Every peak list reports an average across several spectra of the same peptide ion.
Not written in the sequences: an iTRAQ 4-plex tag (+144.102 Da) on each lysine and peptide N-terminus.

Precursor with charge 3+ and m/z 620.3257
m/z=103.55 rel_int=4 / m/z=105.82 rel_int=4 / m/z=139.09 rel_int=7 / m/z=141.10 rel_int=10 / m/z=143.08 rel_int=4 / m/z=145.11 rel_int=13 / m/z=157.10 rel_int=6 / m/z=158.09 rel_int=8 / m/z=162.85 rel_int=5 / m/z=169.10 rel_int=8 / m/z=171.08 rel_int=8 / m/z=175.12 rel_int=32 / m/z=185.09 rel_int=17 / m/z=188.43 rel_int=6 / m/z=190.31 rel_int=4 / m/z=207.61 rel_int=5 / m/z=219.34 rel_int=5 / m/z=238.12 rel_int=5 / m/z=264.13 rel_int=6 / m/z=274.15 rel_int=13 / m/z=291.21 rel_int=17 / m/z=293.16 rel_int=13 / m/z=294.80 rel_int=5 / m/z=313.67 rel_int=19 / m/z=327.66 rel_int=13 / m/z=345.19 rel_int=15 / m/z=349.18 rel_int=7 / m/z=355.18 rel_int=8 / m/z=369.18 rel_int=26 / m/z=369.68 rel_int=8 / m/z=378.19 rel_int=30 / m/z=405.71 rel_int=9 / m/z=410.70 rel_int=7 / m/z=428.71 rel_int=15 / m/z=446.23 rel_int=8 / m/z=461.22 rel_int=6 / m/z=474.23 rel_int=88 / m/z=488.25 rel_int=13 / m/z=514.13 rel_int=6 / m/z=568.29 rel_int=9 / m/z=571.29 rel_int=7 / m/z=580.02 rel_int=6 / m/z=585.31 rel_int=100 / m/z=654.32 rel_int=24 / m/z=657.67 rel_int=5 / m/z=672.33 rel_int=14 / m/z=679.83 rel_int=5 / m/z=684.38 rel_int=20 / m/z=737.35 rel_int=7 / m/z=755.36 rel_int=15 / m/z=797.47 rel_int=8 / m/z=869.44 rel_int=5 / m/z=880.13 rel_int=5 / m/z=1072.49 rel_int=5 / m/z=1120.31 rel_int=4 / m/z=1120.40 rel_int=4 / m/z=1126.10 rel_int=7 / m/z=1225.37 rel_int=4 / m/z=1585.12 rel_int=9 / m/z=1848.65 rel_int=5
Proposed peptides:
- EAEPTTTTSLVPANQR, 99%
Molecular formula: C75[13C]3H131N22[15N]O29 | Source protein: Large ribosomal subunit protein uL13c (RPL13, Q9SYL9) | Location: 58-73 | Organism: Arabidopsis thaliana | Residues the ladder does not order: T6-S9, A13-Q15
Peaks accounted for:
int. PA-CO: 141.10
tag ion: 145.11
y1-NH3: 158.09
int. PA: 169.10
y1: 175.12
b1: 274.15
y5++: 293.16
b2: 345.19
a3: 446.23
b3: 474.23
y4: 488.25
y5-NH3: 568.29
b4: 571.29
y5: 585.31
b5-H2O: 654.32
b5: 672.33
y6: 684.38
b6-H2O: 755.36
y7: 797.47

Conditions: Sample source (organism): Arabidopsis thaliana. How were the ions fragmented? By HCD.